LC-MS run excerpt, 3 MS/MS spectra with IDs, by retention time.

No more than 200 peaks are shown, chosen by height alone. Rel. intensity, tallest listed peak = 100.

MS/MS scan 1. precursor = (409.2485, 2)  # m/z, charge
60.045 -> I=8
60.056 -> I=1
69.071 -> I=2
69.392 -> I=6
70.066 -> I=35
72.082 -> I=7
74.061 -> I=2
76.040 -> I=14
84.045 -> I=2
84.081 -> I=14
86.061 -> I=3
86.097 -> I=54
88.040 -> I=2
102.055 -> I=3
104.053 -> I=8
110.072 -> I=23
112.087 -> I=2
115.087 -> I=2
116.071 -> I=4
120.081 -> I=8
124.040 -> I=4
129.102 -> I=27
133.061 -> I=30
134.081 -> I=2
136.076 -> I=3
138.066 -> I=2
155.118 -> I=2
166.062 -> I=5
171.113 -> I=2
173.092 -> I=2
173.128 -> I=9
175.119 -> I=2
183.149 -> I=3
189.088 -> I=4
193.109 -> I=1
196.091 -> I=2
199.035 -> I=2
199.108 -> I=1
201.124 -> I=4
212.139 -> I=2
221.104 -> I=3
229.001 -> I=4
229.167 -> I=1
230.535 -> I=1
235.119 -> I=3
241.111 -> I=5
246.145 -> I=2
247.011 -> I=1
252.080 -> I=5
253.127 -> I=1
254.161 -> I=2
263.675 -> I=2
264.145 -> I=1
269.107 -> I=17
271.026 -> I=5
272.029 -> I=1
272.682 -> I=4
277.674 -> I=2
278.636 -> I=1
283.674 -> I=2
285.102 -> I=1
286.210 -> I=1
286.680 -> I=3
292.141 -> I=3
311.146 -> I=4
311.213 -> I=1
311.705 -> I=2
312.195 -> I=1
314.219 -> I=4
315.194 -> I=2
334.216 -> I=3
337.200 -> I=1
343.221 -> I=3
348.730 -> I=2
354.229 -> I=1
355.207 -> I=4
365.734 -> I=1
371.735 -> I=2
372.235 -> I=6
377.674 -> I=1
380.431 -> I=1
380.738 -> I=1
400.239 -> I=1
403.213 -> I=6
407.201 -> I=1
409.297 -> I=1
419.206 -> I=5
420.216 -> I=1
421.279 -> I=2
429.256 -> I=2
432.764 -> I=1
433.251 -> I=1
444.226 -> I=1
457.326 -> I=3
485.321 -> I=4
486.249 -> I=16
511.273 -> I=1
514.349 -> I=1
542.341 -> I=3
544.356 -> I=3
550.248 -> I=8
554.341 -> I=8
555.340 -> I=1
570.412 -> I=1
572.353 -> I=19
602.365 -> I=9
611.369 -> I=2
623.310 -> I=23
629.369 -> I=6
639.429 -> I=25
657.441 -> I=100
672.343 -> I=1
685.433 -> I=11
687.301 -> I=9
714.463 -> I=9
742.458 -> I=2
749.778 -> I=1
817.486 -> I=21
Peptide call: SKRISIGG
Certainty: 95%
Peaks accounted for:
60.045	a(1)
76.040	y(1)
84.081	Imm-K-NH3
86.097	Imm-L/I
112.087	Imm-R-NH3
133.061	y(2)
199.108	b(2)-NH3
246.145	y(3)
277.674	b(5)-H2O 2+
286.680	b(5) 2+
334.216	b(6)-H2O 2+
343.221	b(6) 2+
354.229	b(3)-H2O
355.207	b(3)-NH3
365.734	y(7) 2+
371.735	b(7) 2+
372.235	b(3)
400.239	precursor-H2O 2+
457.326	a(4)
485.321	b(4)
544.356	a(5)
554.341	b(5)-H2O
555.340	b(5)-H2O iso1
572.353	b(5)
602.365	y(6)
657.441	a(6)
685.433	b(6)
714.463	a(7)
742.458	b(7)
817.486	precursor

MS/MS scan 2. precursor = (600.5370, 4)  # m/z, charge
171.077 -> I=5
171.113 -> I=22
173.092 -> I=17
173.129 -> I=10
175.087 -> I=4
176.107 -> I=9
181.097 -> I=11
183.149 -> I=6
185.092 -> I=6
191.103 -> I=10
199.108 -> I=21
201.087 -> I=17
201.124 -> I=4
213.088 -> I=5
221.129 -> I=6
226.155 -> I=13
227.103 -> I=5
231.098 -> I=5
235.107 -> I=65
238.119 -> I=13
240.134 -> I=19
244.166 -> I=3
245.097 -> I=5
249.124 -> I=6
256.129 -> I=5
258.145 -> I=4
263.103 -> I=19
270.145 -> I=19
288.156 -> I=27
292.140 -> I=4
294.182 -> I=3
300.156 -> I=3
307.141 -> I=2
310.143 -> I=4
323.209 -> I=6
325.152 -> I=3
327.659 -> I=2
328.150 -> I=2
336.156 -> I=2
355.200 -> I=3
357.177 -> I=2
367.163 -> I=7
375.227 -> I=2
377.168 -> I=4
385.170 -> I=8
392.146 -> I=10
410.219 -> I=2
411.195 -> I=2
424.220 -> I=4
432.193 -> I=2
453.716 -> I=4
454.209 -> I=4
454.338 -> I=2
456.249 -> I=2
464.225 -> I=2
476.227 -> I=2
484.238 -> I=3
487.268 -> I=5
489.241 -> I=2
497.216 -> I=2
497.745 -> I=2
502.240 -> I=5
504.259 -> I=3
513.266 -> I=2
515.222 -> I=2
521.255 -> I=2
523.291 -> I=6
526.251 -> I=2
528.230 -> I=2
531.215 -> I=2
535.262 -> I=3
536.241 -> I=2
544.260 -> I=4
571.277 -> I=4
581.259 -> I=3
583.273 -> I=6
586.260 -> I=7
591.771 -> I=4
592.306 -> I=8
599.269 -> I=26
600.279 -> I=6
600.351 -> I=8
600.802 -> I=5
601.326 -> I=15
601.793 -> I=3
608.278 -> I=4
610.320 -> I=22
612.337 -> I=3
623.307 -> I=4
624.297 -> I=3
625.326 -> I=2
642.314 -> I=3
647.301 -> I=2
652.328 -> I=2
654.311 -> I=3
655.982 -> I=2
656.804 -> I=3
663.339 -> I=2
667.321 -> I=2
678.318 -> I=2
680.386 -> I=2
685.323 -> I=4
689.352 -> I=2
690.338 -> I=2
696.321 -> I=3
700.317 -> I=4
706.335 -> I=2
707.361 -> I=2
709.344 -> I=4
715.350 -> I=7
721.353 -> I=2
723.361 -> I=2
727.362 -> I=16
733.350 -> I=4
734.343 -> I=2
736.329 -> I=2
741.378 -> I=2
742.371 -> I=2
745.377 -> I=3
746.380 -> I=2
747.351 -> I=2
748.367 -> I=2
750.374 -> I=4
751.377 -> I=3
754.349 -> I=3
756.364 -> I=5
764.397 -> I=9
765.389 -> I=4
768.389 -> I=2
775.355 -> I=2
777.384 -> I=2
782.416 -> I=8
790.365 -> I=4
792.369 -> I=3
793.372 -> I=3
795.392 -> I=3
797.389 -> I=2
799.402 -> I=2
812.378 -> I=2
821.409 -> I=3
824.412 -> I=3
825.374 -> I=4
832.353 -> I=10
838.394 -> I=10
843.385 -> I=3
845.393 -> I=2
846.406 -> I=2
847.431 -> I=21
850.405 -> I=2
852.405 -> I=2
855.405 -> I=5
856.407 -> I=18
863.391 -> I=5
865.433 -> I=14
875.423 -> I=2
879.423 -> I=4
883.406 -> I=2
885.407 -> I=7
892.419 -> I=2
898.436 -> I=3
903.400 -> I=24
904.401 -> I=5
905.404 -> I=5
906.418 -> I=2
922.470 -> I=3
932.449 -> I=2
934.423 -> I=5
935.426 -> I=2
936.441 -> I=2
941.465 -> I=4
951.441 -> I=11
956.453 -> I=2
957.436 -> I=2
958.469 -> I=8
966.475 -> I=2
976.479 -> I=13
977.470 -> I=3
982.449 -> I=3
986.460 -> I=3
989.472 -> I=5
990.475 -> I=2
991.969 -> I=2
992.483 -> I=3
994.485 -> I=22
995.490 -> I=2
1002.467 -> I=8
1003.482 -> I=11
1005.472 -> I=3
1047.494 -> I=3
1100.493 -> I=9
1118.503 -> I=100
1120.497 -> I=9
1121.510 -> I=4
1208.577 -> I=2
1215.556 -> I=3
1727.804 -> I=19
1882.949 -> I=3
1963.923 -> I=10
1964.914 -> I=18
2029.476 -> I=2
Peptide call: DFEKPKEEDPPKAESPGTEPTA
Certainty: 99%
Peaks accounted for:
173.092	y(2)-H2O
191.103	y(2)
235.107	a(2)
238.119	int PGT-H2O
256.129	int PGT
263.103	b(2)
270.145	y(3)-H2O
288.156	y(3)
323.209	int PPK
328.150	int TEP
355.200	int EKP
385.170	int AESP
392.146	b(3)
484.238	int PKEE
502.240	b(8) 2+
513.266	int PKAES
523.291	int PPKAE
535.262	y(11)-H2O 2+
583.273	int PGTEPT
599.269	int PKEED
608.278	b(10) 2+
610.320	int PPKAES
654.311	y(7)-H2O
656.804	b(11) 2+
696.321	int PKEEDP
754.349	y(15)-H2O 2+
812.378	b(14)-NH3 2+
855.405	b(15)-H2O 2+
883.406	y(17)-NH3 2+
932.449	b(17)-H2O 2+
986.460	b(8)-NH3
991.969	b(18) 2+
1003.482	b(8)
1047.494	b(19)-H2O 2+
1100.493	b(9)-H2O
1118.503	b(9)
1215.556	b(10)
1727.804	b(15)
1964.914	b(18)-H2O

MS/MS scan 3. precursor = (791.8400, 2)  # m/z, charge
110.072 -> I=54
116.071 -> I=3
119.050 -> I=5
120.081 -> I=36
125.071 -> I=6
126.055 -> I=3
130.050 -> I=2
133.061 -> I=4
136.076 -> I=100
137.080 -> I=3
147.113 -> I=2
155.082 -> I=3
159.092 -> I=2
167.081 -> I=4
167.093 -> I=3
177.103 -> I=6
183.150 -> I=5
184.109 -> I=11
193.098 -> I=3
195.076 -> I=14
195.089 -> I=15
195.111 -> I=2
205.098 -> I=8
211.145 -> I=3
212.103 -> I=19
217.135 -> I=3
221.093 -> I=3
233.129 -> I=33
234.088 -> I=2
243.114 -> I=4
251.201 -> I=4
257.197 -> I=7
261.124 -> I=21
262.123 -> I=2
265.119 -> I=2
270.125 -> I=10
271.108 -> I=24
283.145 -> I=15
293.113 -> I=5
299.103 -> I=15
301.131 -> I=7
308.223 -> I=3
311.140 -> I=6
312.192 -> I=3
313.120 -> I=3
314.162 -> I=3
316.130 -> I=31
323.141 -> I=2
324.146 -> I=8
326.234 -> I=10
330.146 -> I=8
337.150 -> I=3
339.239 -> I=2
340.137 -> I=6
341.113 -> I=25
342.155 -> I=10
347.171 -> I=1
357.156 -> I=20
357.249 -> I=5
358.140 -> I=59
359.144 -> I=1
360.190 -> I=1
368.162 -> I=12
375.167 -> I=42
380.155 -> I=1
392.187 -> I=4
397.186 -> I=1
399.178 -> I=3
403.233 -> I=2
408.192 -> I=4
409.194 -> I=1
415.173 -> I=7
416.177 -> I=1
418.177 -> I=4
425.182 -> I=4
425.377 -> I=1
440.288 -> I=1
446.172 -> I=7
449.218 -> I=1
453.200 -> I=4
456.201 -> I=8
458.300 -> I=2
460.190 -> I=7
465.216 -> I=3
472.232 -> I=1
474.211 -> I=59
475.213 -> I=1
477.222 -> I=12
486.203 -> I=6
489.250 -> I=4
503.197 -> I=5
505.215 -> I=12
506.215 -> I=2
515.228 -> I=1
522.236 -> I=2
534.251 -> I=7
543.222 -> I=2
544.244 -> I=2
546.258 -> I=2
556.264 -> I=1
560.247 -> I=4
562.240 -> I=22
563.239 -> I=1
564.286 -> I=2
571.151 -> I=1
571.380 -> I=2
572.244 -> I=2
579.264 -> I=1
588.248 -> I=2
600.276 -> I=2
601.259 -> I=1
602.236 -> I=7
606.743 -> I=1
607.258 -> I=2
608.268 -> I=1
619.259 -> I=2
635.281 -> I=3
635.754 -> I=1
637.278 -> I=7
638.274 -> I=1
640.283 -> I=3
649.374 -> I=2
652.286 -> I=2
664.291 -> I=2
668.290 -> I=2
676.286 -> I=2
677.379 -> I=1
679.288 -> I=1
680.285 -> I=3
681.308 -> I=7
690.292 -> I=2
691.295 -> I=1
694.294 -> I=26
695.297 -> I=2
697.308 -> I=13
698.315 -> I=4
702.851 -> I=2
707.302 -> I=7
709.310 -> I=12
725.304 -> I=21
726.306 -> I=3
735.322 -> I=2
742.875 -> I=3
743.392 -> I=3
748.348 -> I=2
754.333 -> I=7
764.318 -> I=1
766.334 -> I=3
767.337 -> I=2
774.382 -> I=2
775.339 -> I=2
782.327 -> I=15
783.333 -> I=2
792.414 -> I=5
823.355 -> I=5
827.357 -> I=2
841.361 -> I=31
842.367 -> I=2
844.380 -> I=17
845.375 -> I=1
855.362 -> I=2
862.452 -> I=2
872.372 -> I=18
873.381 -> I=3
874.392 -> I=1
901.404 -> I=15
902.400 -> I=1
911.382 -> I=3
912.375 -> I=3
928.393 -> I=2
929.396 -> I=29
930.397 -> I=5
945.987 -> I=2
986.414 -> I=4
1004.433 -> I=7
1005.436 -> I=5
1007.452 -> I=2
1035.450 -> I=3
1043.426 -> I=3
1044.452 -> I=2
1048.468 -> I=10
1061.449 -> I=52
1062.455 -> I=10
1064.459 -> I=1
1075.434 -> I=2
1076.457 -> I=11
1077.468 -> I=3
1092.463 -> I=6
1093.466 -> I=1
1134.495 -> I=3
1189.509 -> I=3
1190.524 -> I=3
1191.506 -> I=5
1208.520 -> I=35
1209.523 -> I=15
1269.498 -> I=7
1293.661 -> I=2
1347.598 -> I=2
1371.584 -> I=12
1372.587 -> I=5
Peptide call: NPYFGYFGYHGFGG
Certainty: 99%
Peaks accounted for:
110.072	Imm-H
120.081	Imm-F
133.061	y(2)
136.076	Imm-Y
137.080	Imm-Y iso1
167.093	int HG-CO
177.103	int FG-CO
184.109	a(2)
193.098	int GY-CO
195.076	b(2)-NH3
195.089	int HG
205.098	int FG
212.103	b(2)
221.093	int GY
233.129	int PY-CO
261.124	int PY
283.145	int YF-CO
301.131	int YH
311.140	int YF
337.150	y(4)
342.155	int HGF
347.171	a(3)
357.156	b(3)-H2O
358.140	b(3)-NH3
359.144	b(3)-NH3 iso1
368.162	int YFG
375.167	b(3)
399.178	int HGFG
408.192	int PYF
409.194	int PYF iso1
415.173	int GYHG
416.177	int GYHG iso1
425.182	int GYFG
465.216	int PYFG
474.211	y(5)
475.213	y(5) iso1
505.215	b(4)-NH3
506.215	b(4)-NH3 iso1
515.228	int FGYF
522.236	b(4)
562.240	b(5)-NH3
563.239	b(5)-NH3 iso1
579.264	b(5)
637.278	y(6)
652.286	b(11) 2+
694.294	y(7)
695.297	y(7) iso1
725.304	b(6)-NH3
726.306	b(6)-NH3 iso1
754.333	b(13) 2+
841.361	y(8)
842.367	y(8) iso1
872.372	b(7)-NH3
873.381	b(7)-NH3 iso1
874.392	b(7)-NH3 iso2
928.393	b(8)-H2O
929.396	b(8)-NH3
930.397	b(8)-NH3 iso1
1004.433	y(9)
1005.436	y(9) iso1
1061.449	y(10)
1062.455	y(10) iso1
1092.463	b(9)-NH3
1093.466	b(9)-NH3 iso1
1208.520	y(11)
1209.523	y(11) iso1
1371.584	y(12)
1372.587	y(12) iso1

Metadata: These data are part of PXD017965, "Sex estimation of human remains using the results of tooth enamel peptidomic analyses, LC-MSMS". organism=Homo sapiens. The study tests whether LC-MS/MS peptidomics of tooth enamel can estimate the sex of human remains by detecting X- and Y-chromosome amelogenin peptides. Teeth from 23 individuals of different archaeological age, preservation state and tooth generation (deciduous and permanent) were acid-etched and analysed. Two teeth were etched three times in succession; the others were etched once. Enamel etched with 1.5 M HCl (three 4-min or one 10-min incubation), dried, desalted on SDB-XC StageTips; nanoLC on 50 cm C18 column, Q Exactive Plus, data-dependent HCD MS/MS. Sample conditions: material: tooth enamel (archaeological remains). Digestion protocol: none (no protease).